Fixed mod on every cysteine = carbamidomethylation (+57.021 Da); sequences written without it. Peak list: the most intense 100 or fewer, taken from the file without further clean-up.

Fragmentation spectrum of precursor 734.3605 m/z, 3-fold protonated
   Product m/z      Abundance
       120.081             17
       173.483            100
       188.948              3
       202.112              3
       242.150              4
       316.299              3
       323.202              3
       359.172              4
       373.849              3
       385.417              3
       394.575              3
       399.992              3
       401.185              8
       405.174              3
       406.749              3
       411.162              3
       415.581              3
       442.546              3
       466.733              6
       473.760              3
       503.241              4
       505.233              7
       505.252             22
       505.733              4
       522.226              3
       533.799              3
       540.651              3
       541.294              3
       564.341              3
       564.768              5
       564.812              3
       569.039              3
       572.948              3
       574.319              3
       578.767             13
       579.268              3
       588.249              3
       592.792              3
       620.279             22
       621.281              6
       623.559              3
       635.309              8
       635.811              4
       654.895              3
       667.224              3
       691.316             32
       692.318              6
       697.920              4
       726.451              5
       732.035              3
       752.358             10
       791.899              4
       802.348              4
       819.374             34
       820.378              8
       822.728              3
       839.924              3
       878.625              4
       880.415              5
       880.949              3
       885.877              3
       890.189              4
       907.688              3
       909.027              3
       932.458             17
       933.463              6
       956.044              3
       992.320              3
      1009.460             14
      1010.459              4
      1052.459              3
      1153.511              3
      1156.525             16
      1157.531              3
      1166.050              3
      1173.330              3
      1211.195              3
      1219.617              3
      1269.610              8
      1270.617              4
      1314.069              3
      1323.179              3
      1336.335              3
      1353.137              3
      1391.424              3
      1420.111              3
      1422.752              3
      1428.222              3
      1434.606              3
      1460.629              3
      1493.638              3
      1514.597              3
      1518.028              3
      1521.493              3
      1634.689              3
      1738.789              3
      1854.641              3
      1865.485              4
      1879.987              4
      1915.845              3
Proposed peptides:
#1 LADSHEVQEFLLQADGSWR [very strong, 99%]
Elemental formula: C97H145N27O32
Monoisotopic mass: 2200.0549 Da
Precursor mass error: +2.2 ppm
Share of listed intensity explained: 49%
Bonds covered: 9 of 18
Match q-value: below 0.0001
Protein match: Uncharacterized protein (CHLRE_17g699600v5, A8IQL7)
Species: Chlamydomonas reinhardtii
Precursor neutral mass: 2200.060 Da
Residues whose order the peaks leave open: L1-V7, G16-R19
Fragment matches: 120.081 F immonium, 242.150 int(LQ), 401.185 y7-H2O++, 405.174 int(QEF), 411.162 int(ADSH), 466.733 y8++, 505.233 b9++, 505.252 y4+, 505.733 b9++ M+1, 578.767 b10++, 579.268 b10++ M+1, 620.279 y5+, 621.281 y5+ M+1, 635.309 b11++, 635.811 b11++ M+1, 691.316 y6+, 692.318 y6+ M+1, 752.358 b7+, 802.348 y7-NH3+, 819.374 y7+, 820.378 y7+ M+1, 880.415 b8+, 932.458 y8+, 933.463 y8+ M+1, 1009.460 b9+, 1010.459 b9+ M+1, 1156.525 b10+, 1157.531 b10+ M+1, 1269.610 b11+, 1270.617 b11+ M+1

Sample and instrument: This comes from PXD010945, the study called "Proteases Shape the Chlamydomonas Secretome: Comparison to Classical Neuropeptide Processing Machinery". Sample origin: Chlamydomonas reinhardtii. The proteins underwent trypsin digestion. Instrument: Orbitrap Fusion; fragmentation: HCD.